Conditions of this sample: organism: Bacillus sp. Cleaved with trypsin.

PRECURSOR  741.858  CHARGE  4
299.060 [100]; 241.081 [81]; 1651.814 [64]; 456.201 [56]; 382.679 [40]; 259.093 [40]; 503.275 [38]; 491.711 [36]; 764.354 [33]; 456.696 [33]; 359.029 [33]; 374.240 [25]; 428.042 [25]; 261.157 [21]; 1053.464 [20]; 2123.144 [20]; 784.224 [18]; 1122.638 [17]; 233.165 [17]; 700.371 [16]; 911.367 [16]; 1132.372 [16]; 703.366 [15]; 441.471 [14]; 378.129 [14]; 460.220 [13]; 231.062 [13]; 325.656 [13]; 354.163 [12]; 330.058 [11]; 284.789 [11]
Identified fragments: 241.081 = internal EE-H2O | 259.093 = internal EE | 261.157 = y2 | 325.656 = b6++ | 354.163 = b7++ | 374.240 = y3 | 382.679 = b8++ | 456.201 = b9++ | 491.711 = b10++ | 503.275 = b5 | 764.354 = b8 | 1053.464 = b11 | 1651.814 = y14
Putative peptide: RGAFAM(ox)GGM(ox)AAFIPSKDEEHNNQVLNK
Probability: 90%
Modified residues: oxidation on M6 and oxidation on M9; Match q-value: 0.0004; Residues whose order the peaks leave open: R1-A5, F12-I13, P14-V24, N26-K27